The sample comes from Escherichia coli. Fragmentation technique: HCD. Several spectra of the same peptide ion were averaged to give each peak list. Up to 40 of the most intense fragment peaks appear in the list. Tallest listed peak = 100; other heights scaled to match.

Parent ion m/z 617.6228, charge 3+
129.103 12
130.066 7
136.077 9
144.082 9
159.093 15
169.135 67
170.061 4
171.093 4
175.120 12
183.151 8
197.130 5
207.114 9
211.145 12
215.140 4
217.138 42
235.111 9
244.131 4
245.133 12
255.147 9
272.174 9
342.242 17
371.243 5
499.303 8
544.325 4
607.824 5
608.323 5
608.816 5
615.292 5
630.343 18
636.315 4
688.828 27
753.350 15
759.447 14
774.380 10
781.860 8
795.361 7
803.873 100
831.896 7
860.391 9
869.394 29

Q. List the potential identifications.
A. LMTEFNYNSVMQVPR with a sodium ion in place of a proton (+21.982 Da) (unlocalised)
Certainty: 99%

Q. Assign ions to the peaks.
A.
ion	m/z
immonium Y	136.08
int(VP-CO)	169.14
y1	175.12
int(VP)	197.13
a2	217.14
b2	245.13
y2-NH3	255.15
y2	272.17
y3	371.24
y4	499.30
y5	630.34
y12^2	753.35
y13-NH3^2	795.36
y13^2	803.87
y14-H2O^2	860.39
y14^2	869.39

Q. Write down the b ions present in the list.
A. b2.

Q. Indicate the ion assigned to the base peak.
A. m/z 803.873 is due to y13^2, that is, the last 13 residues (TEFNYNSVMQVPR), charge 2+.